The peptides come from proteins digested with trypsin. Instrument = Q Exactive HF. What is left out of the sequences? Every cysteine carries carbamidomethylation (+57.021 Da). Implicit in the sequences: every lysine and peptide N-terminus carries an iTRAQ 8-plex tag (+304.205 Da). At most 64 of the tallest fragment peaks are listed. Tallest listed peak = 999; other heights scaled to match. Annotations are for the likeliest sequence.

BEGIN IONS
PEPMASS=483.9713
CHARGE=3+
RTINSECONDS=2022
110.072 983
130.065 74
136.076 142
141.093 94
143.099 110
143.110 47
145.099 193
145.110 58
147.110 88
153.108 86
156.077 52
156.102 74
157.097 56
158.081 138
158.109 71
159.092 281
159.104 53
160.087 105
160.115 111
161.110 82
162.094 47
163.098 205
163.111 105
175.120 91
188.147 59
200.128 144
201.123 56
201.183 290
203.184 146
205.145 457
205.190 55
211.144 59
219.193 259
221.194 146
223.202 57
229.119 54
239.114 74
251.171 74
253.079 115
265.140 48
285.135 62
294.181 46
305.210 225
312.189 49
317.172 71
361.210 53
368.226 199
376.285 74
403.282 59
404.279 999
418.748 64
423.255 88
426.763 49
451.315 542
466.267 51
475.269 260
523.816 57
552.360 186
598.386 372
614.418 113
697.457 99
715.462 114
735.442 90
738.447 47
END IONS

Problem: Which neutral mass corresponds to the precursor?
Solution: With 1.00728 as the proton mass, (m/z − 1.00728) × 3 = 1448.892 Da.

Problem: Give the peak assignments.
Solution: 451.315 is y1 | 598.386 is y2 | 735.442 is y3 | 368.226 is y3^2 | 418.748 is y4^2 | 523.816 is y6^2 | 404.279 is b1 | 614.418 is b3 | 715.462 is b4 | 426.763 is b5^2 | 697.457 is b4-H2O | 376.285 is a1 | 294.181 is internal-PLT-H2O | 312.189 is internal-PLT | 110.072 is imm. H | 305.210 is tag ion

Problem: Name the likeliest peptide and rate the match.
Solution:
#1 VPLTHFK (99%)

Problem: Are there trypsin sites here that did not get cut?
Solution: No site was missed.

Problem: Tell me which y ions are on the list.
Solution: y1, y2, y3, y4 and y6.